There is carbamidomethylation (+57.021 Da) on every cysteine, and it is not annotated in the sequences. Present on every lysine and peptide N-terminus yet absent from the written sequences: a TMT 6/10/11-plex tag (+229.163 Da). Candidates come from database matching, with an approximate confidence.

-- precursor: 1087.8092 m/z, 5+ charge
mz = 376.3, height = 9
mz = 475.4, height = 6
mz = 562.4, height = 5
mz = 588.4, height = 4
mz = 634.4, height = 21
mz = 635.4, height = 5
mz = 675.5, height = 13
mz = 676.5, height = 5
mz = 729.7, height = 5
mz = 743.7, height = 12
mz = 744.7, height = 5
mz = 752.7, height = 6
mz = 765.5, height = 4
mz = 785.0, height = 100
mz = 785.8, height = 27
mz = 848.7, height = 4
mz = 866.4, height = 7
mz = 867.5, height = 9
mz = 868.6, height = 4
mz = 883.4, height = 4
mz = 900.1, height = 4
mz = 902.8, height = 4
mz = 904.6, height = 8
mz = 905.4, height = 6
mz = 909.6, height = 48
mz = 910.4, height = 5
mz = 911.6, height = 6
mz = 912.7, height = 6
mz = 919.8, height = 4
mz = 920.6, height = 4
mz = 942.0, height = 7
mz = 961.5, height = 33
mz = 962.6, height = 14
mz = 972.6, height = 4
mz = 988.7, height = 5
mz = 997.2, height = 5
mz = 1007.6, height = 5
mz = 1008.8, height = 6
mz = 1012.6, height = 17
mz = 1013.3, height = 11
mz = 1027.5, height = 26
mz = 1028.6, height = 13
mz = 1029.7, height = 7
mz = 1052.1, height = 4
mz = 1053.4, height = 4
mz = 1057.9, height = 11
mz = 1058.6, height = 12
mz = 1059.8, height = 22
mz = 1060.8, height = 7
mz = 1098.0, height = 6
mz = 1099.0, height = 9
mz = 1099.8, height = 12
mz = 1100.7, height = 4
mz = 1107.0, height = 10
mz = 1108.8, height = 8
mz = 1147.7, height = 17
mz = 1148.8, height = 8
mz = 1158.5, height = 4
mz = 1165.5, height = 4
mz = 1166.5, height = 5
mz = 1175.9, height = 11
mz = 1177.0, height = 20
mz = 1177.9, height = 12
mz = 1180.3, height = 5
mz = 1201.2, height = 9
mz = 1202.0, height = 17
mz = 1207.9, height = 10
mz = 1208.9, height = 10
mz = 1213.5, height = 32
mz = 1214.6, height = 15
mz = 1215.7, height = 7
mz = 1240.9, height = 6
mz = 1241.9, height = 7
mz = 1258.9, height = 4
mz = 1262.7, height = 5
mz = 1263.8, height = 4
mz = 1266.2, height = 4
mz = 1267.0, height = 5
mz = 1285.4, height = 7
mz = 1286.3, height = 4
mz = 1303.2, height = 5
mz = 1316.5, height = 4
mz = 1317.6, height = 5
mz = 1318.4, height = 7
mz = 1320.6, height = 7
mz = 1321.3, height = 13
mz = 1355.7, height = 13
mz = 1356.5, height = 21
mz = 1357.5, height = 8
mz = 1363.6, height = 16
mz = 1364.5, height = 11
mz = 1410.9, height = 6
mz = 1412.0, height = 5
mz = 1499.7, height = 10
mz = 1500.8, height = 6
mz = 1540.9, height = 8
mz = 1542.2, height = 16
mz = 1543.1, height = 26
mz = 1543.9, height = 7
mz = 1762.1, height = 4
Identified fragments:
376.3,y1
475.4,y2
743.7,b10(2+)
785.0,b16(3+)
909.6,b19(3+)
920.6,y6
1007.6,y7
1012.6,b22(3+)
1059.8,y15(2+)
1107.0,b25(3+)
1108.8,y8
1177.0,b16(2+)
1201.2,y18(2+)
1207.9,y9
1355.7,y21(2+)
1363.6,b19(2+)
1542.2,y24(2+)
Match: FGPGPPCVSKPLLAKDPFEPPDAPDKPIVEDVTSNSMLVK (very strong, 98%)
Modifications: only the fixed ones
Elemental formula: C234[13C]20H406N51[15N]5O69S2
Mass error: +2.8 ppm
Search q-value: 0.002
Precursor neutral mass: 5434.010 Da

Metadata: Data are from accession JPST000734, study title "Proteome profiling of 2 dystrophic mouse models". The specimen is from Mus musculus. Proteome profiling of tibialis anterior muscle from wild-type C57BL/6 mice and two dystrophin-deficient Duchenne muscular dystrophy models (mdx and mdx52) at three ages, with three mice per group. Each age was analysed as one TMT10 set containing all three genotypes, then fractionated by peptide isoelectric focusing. Sample details: strain: C57BL/6 background; material: tibialis anterior muscle; health: mixed: healthy and Duchenne muscular dystrophy models; time: 16 weeks of age; multiplexed genotypes: wild type, mdx, mdx52 (3 mice each). The digest was prepared with trypsin. Instrument: Q Exactive, CID. MS2 resolution: low (0.5 m/z tolerance).